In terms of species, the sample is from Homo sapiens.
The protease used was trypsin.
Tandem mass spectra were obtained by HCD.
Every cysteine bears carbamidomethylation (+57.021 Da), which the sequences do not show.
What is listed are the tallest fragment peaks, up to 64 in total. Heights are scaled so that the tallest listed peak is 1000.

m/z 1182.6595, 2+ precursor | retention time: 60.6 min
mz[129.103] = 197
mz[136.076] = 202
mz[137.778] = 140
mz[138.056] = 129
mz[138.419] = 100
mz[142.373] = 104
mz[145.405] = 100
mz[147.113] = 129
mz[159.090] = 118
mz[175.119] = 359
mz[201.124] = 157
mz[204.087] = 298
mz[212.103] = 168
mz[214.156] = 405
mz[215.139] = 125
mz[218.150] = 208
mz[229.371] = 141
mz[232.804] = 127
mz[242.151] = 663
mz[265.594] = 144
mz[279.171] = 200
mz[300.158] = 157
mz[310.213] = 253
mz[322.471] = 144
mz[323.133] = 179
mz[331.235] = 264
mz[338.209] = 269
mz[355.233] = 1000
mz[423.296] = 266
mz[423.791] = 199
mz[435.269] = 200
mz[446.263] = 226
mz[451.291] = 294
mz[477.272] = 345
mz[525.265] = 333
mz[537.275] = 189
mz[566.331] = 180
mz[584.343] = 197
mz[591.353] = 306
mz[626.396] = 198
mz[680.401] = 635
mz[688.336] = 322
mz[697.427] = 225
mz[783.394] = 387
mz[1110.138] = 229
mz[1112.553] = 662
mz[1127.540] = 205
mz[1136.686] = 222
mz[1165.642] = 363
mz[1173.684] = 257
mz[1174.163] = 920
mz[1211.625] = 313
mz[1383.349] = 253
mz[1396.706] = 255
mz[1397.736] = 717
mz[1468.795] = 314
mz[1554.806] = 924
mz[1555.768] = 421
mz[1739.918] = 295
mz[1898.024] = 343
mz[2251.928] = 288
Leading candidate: QLLLSAALSAGKVTIDSSYDIAK
Match probability: 0.99
Mods: none
Chemical formula: C105H178N26O35
Error: +4.1 ppm
Bond coverage: 12 of 22
Protein match: Chitinase-3-like protein 1 (CHI3L1, P36222)
Residues: 171-193
Neutral mass: 2363.304 Da
Fragment assignments:
mz[129.103] = 197 = y1-H2O
mz[136.076] = 202 = imm Y
mz[137.778] = 140 = unassigned
mz[138.056] = 129 = unassigned
mz[138.419] = 100 = unassigned
mz[142.373] = 104 = unassigned
mz[145.405] = 100 = unassigned
mz[147.113] = 129 = y1
mz[159.090] = 118 = unassigned
mz[175.119] = 359 = unassigned
mz[201.124] = 157 = y2-NH3
mz[204.087] = 298 = unassigned
mz[212.103] = 168 = unassigned
mz[214.156] = 405 = a2
mz[215.139] = 125 = int(TI)
mz[218.150] = 208 = y2
mz[229.371] = 141 = unassigned
mz[232.804] = 127 = unassigned
mz[242.151] = 663 = b2
mz[265.594] = 144 = unassigned
mz[279.171] = 200 = unassigned
mz[300.158] = 157 = int(DIA)
mz[310.213] = 253 = unassigned
mz[322.471] = 144 = unassigned
mz[323.133] = 179 = unassigned
mz[331.235] = 264 = y3
mz[338.209] = 269 = b3-NH3
mz[355.233] = 1000 = b3
mz[423.296] = 266 = unassigned
mz[423.791] = 199 = unassigned
mz[435.269] = 200 = unassigned
mz[446.263] = 226 = y4
mz[451.291] = 294 = b4-NH3
mz[477.272] = 345 = unassigned
mz[525.265] = 333 = unassigned
mz[537.275] = 189 = unassigned
mz[566.331] = 180 = unassigned
mz[584.343] = 197 = unassigned
mz[591.353] = 306 = unassigned
mz[626.396] = 198 = b6
mz[680.401] = 635 = b7-NH3
mz[688.336] = 322 = unassigned
mz[697.427] = 225 = b7
mz[783.394] = 387 = y7
mz[1110.138] = 229 = unassigned
mz[1112.553] = 662 = y10
mz[1127.540] = 205 = unassigned
mz[1136.686] = 222 = b12-NH3
mz[1165.642] = 363 = unassigned
mz[1173.684] = 257 = unassigned
mz[1174.163] = 920 = unassigned
mz[1211.625] = 313 = y11
mz[1383.349] = 253 = unassigned
mz[1396.706] = 255 = unassigned
mz[1397.736] = 717 = unassigned
mz[1468.795] = 314 = unassigned
mz[1554.806] = 924 = y15
mz[1555.768] = 421 = unassigned
mz[1739.918] = 295 = unassigned
mz[1898.024] = 343 = unassigned
mz[2251.928] = 288 = unassigned